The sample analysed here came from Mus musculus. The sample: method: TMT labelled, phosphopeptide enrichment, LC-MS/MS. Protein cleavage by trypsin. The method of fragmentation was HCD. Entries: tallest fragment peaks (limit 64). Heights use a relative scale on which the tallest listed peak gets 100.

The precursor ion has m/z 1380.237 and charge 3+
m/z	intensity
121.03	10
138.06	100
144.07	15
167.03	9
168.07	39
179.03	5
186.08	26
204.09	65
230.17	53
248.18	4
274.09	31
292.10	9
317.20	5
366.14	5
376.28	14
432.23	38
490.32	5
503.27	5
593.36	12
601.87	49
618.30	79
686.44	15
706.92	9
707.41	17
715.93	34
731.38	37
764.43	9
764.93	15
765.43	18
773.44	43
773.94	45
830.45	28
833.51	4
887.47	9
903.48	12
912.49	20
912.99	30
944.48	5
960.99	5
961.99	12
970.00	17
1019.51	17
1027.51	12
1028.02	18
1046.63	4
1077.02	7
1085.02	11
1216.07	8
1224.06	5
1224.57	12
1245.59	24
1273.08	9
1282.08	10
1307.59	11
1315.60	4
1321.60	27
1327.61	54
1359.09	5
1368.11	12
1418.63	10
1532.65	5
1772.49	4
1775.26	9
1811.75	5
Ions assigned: 376.28 y1 +K(tmt); 490.32 y2 +N; 686.44 y4 +PV; 833.51 y5 +F; 1046.63 y7 +GR; 601.87 y8 2+ +R; 715.93 y10 2+ +ID; 773.44 y11 2+ +D; 317.20 b1 +(tmt)-S; 432.23 b2 +D; 503.27 b3 +A; 618.30 b4 +D; 731.38 b5 +L; 830.45 b6 +V; 887.47 b7 +G; 1245.59 b11; 1532.65 b14 +GDD; 593.36 y8-NH3 2+; 706.92 y10-H2O 2+; 707.41 y10-NH3 2+; 764.43 y11-H2O 2+; 764.93 y11-NH3 2+; 230.17 tag ion; 765.43 y11-NH3 2+ M+1; 773.94 y11 2+ M+1
Potential peptides:
* (tmt)-SDADLVGGGEDGDDY(ph)DDDDY(ph)DDIDRGRFPVNK(tmt) (0.90)
Modified residues: a TMT 6/10/11-plex tag on the N-terminus, phosphorylation on Y15, phosphorylation on Y20 and a TMT 6/10/11-plex tag on K32; Chemical formula: C161[13C]8H252N42[15N]2O73P2; Monoisotopic mass: 4137.7044 Da; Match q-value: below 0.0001; From protein: Receptor-type tyrosine-protein phosphatase zeta (Ptprz1, B9EKR1); Precursor neutral mass: 4137.689 Da; Residues whose order the peaks leave open: G8-D11, G12-D14, Y15-D21, I23-D24, G26-R27, P29-V30